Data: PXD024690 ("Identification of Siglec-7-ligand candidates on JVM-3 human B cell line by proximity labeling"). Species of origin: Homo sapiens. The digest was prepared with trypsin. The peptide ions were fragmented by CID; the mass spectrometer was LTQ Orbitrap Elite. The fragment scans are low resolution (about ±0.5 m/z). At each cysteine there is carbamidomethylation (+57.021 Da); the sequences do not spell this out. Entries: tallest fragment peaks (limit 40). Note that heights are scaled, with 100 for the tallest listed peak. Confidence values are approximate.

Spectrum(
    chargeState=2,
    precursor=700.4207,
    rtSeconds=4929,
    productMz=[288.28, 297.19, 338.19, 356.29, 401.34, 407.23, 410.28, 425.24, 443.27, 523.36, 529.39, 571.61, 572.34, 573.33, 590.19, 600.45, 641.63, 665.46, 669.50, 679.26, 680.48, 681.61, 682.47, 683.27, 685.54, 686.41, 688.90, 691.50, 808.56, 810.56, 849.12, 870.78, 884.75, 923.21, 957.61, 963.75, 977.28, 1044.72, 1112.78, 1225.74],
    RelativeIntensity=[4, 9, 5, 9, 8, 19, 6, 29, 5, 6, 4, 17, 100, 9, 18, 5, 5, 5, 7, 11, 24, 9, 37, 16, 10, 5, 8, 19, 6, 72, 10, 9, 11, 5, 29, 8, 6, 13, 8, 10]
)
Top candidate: [Formyl]-LLTSFLPAQLLR
Estimated confidence: 85%
Alternative assignments: n/a
Chemical formula: C66H110N16O17
Calculated monoisotopic mass: 1398.8235 Da
Mass error: +2.4 ppm
Cleavages seen: 8 of 11
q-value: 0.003
Taxon: Homo sapiens
Order not shown by the fragments: L1-T3, L6-P7
Interpreted peaks: 288.28 [y2+], 338.19 [b3-H2O+], 356.29 [b3+], 401.34 [y3+], 425.24 [b4-H2O+], 443.27 [b4+], 529.39 [y4+], 572.34 [b5-H2O+], 573.33 [b5-H2O+ isotope], 600.45 [y5+], 680.48 [y6-NH3+], 681.61 [y6-NH3+ isotope], 691.50 [p-H2O++], 810.56 [y7+], 957.61 [y8+], 1044.72 [y9+], 1112.78 [b10+], 1225.74 [b11+]